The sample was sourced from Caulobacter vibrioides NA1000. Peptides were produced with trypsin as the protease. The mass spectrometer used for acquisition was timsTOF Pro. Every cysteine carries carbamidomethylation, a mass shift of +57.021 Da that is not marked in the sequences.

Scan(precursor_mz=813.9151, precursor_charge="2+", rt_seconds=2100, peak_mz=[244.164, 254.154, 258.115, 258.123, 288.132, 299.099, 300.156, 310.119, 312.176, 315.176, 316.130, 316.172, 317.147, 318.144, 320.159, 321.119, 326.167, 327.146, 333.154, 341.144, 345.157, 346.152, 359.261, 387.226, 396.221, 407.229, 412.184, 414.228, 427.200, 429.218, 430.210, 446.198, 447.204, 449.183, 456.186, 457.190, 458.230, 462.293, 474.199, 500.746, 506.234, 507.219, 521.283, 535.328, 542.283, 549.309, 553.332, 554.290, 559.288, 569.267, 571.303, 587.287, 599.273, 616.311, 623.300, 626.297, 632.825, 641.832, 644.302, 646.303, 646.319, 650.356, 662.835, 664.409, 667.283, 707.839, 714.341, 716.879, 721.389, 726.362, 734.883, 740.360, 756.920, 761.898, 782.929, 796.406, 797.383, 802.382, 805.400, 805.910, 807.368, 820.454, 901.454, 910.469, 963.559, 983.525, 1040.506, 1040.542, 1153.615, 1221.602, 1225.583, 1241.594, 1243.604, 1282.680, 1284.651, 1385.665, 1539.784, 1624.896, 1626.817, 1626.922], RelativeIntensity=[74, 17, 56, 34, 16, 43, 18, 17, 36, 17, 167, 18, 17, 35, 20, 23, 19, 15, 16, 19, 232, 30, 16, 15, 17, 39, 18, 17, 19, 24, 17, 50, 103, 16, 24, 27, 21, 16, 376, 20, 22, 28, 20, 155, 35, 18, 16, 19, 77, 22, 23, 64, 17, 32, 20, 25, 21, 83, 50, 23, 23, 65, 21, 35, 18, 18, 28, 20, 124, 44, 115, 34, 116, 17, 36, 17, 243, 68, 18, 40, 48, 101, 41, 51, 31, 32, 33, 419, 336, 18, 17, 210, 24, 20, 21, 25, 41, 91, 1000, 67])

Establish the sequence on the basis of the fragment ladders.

Precursor m/z 813.9151, charge 2+, neutral mass 1625.816 Da.

The y-ion series, read from the C-terminus, with a start of 19.018 (water plus a proton):
y2 244.164: +225.146 = a gap consistent with K + P
y3 407.229: +163.065 = Y
y4 535.328: +128.099 = K
y5 650.356: +115.028 = D
y6 721.389: +71.033 = A
y7 820.454: +99.065 = V
y8 983.525: +163.071 = Y
y9 1040.542: +57.017 = G
y10 1153.615: +113.073 = L/I
y? 1539.784: +386.169 = a gap of unknown composition
From the final y ion to the whole peptide (MH+): 87.04 = S

For the b series, read from the N-terminus and start from a proton (1.007):
b? 345.157: +344.150 = a gap of unknown composition
b? 474.199: +129.042 = E
b? 587.287: +113.088 = L/I
b? 644.302: +57.015 = G
b? 807.368: +163.066 = Y

Given the precursor mass, the b ion at 345.157 and the y ion at 1539.784 break bonds that are 257.11 apart: a gap consistent with A + W, or E + Q

These singly charged ions give only part of the sequence: S(257.11 Da)ELGYVADKY(225.146 Da). Each L may be isoleucine.

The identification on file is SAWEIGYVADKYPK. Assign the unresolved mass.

257.11 = AW (calculated 257.116)
225.146 = PK (calculated 225.148)
Calculated mass 1625.809 Da; observed 1625.816 Da.

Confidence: secure
Labelled peaks: 244.164 -> y2 | 258.123 -> AW internal | 288.132 -> WE-CO internal | 300.156 -> EIG internal | 316.130 -> WE internal | 320.159 -> GYV internal | 327.146 -> b3-H2O | 345.157 -> b3 | 407.229 -> y3 | 456.186 -> b4-H2O | 474.199 -> b4 | 535.328 -> y4 | 559.288 -> a5 | 569.267 -> b5-H2O | 587.287 -> b5 | 616.311 -> a6 | 626.297 -> b6-H2O | 632.825 -> y11-H2O²⁺ | 641.832 -> y11²⁺ | 644.302 -> b6 | 650.356 -> y5 | 721.389 -> y6 | 726.362 -> y12-NH3²⁺ | 734.883 -> y12²⁺ | 805.400 -> parent-NH3²⁺ | 807.368 -> b7 | 820.454 -> y7 | 983.525 -> y8 | 1040.542 -> y9 | 1153.615 -> y10 | 1282.680 -> y11 | 1539.784 -> y13 | 1626.817 -> parent